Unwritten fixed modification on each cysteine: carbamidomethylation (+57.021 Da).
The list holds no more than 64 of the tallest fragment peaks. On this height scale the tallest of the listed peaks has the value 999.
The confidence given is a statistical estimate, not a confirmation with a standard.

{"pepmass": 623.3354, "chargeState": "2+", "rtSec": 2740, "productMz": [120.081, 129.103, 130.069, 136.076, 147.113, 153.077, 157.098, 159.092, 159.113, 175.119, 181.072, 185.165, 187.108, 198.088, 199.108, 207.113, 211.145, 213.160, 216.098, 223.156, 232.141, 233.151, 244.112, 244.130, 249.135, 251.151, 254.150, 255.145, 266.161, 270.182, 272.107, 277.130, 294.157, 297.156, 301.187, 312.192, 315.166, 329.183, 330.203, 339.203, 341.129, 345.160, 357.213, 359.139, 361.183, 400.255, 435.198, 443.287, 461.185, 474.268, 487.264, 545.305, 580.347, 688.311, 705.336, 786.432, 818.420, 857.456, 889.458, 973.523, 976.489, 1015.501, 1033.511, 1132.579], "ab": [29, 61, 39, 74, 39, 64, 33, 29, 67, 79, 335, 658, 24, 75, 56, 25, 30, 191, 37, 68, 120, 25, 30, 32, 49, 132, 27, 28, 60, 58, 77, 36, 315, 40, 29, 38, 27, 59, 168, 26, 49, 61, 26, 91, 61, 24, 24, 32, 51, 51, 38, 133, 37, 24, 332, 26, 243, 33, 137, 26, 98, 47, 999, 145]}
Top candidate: IVGSALCALEGR (near certain, 99%)
PTMs: only the fixed ones; Molecular formula: C52H92N16O17S; Precursor error: +1.2 ppm; Intensity explained: 62%; Bonds covered: 11 of 11; Protein: Elongation factor Tu, mitochondrial (TUFM, P49411); Residues: 219-230; Measured neutral mass: 1244.656 Da
Assigned peaks: 175.12 [y1] | 232.14 [y2] | 361.18 [y3] | 474.27 [y4] | 545.31 [y5] | 705.34 [y6] | 818.42 [y7] | 889.46 [y8] | 976.49 [y9] | 1033.51 [y10] | 1132.58 [y11] | 213.16 [b2] | 270.18 [b3] | 357.21 [b4] | 688.31 [y6-NH3] | 1015.50 [y10-H2O] | 339.20 [b4-H2O] | 185.17 [a2] | 129.10 [int. VG-CO] | 157.10 [int. VG] | 198.09 [int. GSA-H2O] | 216.10 [int. GSA] | 244.13 [int. VGS] | 315.17 [int. VGSA] | 329.18 [int. GSAL] | 345.16 [int. ALC]

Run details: Sample source (organism): Homo sapiens. Which fragmentation method? HCD.